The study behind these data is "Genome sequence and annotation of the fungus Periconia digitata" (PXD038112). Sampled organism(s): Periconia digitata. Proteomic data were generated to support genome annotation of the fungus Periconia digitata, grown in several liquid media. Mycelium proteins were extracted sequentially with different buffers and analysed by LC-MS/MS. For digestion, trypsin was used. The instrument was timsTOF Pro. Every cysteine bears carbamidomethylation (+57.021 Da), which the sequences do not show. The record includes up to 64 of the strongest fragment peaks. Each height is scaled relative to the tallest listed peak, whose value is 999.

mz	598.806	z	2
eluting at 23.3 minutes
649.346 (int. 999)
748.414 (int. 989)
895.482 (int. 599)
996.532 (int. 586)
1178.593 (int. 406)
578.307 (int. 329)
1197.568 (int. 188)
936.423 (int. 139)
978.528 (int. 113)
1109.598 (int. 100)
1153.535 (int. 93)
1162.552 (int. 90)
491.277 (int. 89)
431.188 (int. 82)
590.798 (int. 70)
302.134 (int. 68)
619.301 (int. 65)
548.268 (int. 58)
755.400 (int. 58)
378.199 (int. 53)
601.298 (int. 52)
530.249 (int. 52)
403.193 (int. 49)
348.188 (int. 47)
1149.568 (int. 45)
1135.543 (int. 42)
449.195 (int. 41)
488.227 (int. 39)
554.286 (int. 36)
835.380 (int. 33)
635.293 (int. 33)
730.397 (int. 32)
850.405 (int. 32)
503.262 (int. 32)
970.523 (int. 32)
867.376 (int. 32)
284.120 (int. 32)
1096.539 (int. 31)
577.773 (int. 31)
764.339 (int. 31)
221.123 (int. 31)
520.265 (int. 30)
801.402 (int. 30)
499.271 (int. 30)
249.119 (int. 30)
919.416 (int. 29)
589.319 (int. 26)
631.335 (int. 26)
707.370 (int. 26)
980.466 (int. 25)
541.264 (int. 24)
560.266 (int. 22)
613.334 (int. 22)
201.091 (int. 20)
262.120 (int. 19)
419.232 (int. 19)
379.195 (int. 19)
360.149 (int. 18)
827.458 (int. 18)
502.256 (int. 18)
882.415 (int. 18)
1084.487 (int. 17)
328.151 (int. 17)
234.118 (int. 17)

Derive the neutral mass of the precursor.
It comes to 1195.597 Da, via (m/z − 1.00728) × 2.

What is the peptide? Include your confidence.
{"AETFVASLSGSK": "very strong"}

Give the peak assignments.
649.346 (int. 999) [y_7]
748.414 (int. 989) [y_8]
895.482 (int. 599) [y_9]
996.532 (int. 586) [y_10]
1178.593 (int. 406) [?]
578.307 (int. 329) [y_6]
1197.568 (int. 188) [?]
936.423 (int. 139) [?]
978.528 (int. 113) [y_10-H2O]
1109.598 (int. 100) [?]
1153.535 (int. 93) [?]
1162.552 (int. 90) [?]
491.277 (int. 89) [y_5]
431.188 (int. 82) [b_4-H2O]
590.798 (int. 70) [?]
302.134 (int. 68) [b_3]
619.301 (int. 65) [b_6]
548.268 (int. 58) [b_5]
755.400 (int. 58) [?]
378.199 (int. 53) [y_4]
601.298 (int. 52) [b_6-H2O]
530.249 (int. 52) [b_5-H2O]
403.193 (int. 49) [?]
348.188 (int. 47) [int. TFV]
1149.568 (int. 45) [?]
1135.543 (int. 42) [?]
449.195 (int. 41) [b_4]
488.227 (int. 39) [?]
554.286 (int. 36) [y_11-H2O²⁺]
835.380 (int. 33) [?]
635.293 (int. 33) [?]
730.397 (int. 32) [y_8-H2O]
850.405 (int. 32) [?]
503.262 (int. 32) [?]
970.523 (int. 32) [?]
867.376 (int. 32) [?]
284.120 (int. 32) [b_3-H2O]
1096.539 (int. 31) [?]
577.773 (int. 31) [?]
764.339 (int. 31) [?]
221.123 (int. 31) [?]
520.265 (int. 30) [?]
801.402 (int. 30) [b_8-H2O]
499.271 (int. 30) [?]
249.119 (int. 30) [int. TF]
919.416 (int. 29) [?]
589.319 (int. 26) [?]
631.335 (int. 26) [y_7-H2O]
707.370 (int. 26) [?]
980.466 (int. 25) [?]
541.264 (int. 24) [?]
560.266 (int. 22) [?]
613.334 (int. 22) [?]
201.091 (int. 20) [b_2]
262.120 (int. 19) [?]
419.232 (int. 19) [?]
379.195 (int. 19) [?]
360.149 (int. 18) [?]
827.458 (int. 18) [?]
502.256 (int. 18) [?]
882.415 (int. 18) [?]
1084.487 (int. 17) [?]
328.151 (int. 17) [?]
234.118 (int. 17) [?]

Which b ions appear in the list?
b2, b3, b4, b5 and b6.

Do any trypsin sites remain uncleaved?
No missed cleavages.